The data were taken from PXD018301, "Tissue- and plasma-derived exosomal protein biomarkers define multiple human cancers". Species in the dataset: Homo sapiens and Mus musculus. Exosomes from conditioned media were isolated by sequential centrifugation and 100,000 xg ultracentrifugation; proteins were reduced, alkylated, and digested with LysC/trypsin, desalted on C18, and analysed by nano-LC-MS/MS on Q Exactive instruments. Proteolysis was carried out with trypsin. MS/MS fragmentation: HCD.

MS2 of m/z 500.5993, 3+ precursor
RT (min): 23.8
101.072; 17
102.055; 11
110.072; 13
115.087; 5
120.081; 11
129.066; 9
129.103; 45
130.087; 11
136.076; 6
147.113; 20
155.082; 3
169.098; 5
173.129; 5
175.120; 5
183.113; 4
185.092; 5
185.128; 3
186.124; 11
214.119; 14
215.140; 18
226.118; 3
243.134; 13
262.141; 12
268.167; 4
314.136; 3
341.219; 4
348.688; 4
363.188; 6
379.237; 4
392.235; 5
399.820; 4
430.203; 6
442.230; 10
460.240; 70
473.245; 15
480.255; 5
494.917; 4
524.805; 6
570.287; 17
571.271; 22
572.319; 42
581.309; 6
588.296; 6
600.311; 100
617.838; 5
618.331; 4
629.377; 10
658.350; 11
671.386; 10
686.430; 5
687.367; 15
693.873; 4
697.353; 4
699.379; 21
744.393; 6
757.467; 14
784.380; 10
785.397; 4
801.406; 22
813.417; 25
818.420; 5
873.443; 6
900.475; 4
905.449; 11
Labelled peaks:
ion	m/z
y1 +K	147.113
y2 +D	262.141
y3 +T	363.188
y4 +P	460.240
y5 +Q	588.296
y6 +V	687.367
y7 +N	801.406
y8 +V	900.475
b4	430.203
b6 +AV	600.311
b7 +V	699.379
b8 +N	813.417
y1-H2O	129.103
y1-NH3	130.087
y4-H2O	442.230
y5-H2O	570.287
y5-NH3	571.271
y7-NH3	784.380
a6	572.319
a7	671.386
prec-NH3 3+	494.917
GA internal	129.066
VN-CO internal	186.124
VN internal	214.119
QP internal	226.118
PTD internal	314.136
Q immonium	101.072
E immonium	102.055
Suggested sequence: RSEGAVVNVQPTDK
Certainty: 0.99
Mods: none
Theoretical neutral mass: 1498.7740 Da
Error: +1.4 ppm
Share of listed intensity explained: 69%
Backbone bonds with an ion: 9 of 13
Neutral mass: 1498.776 Da